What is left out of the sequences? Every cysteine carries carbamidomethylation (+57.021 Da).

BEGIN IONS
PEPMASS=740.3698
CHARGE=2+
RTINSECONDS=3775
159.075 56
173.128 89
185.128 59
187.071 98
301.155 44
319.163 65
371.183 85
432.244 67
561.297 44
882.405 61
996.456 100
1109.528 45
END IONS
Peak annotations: y9+ (996.456), b2+ (187.071), y4+ (432.244), y3+ (319.163), y8+ (882.405), AL internal (185.128), a2+ (159.075), y10+ (1109.528), y3-H2O+ (301.155), y5+ (561.297)
Possible identities:
1. DALAINSAYELGDK, almost certain, 99%
Mods: none; Molecular formula: C64H102N16O24; Monoisotopic mass: 1478.7253 Da; Intensity explained: 79%; Bonds covered: 7 of 13; Protein's organism: Streptococcus pneumoniae; Neutral mass: 1478.725 Da

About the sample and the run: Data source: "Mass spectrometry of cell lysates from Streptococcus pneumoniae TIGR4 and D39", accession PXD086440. Species in the dataset: Streptococcus pneumoniae TIGR4 and Streptococcus pneumoniae D39. Cell lysates of Streptococcus pneumoniae strains TIGR4, a TIGR4 prp deletion mutant and D39 were fractionated by size-exclusion chromatography to identify an unknown protease. Protein bands from SDS-PAGE of the collected fractions were excised and identified by LC-MS/MS. Sample conditions: strain: D39; genotype: wild type; material: cell lysate; extract: size-exclusion fractions 4-5, >10 kDa, SDS-PAGE band. Enzyme: trypsin. Spectra were acquired on Q Exactive HF.